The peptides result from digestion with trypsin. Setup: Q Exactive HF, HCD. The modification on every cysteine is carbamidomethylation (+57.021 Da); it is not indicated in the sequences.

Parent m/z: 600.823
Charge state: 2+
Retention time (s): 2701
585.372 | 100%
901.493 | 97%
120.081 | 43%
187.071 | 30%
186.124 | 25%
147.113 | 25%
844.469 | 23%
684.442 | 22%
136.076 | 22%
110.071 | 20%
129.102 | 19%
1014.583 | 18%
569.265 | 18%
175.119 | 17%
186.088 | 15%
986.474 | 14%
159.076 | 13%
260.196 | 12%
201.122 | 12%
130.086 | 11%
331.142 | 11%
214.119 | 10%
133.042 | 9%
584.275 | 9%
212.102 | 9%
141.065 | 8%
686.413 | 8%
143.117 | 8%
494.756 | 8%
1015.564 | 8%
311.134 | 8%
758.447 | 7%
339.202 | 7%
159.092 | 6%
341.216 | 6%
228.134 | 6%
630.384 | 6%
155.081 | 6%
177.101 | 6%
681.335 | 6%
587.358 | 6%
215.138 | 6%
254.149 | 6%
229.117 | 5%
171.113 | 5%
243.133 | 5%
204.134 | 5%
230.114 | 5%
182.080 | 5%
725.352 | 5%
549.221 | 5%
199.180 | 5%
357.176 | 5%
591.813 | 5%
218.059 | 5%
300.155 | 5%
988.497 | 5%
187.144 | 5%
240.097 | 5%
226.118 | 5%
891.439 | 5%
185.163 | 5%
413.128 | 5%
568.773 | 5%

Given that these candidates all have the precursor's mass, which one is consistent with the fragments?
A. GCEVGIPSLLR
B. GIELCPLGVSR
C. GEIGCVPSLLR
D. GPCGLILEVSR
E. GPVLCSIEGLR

C, peptide GEIGCVPSLLR. Matched ions (b and y): 3 for A, 4 for B, 9 for C, 2 for D and 4 for E.

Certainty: 0.99
Peak annotations: 133.042 is C(cam) immonium, 143.117 is int IG-CO, 159.076 is a2, 171.113 is int IG, 175.119 is y1, 187.071 is b2, 201.122 is int SL, 215.138 is int EI-CO, 218.059 is int GC, 243.133 is int EI, 300.155 is b3, 331.142 is int IGC, 357.176 is b4, 585.372 is y5, 591.813 is p-H2O++, 684.442 is y6, 844.469 is y7, 901.493 is y8, 1014.583 is y9